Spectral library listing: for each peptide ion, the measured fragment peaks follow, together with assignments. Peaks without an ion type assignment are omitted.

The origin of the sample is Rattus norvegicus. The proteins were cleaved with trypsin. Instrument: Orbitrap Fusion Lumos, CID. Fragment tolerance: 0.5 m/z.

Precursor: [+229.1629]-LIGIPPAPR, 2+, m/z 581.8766
315.16=24 = a1
343.27=76 = y3 or b1
440.16=30 = y4
456.30=53 = b2
513.20=52 = b3
537.23=92 = y5
572.85=100 = p-H2O++
626.41=69 = b4
707.43=57 = y7
820.37=50 = y8
891.59=25 = b7
988.63=19 = b8
Probability: 99%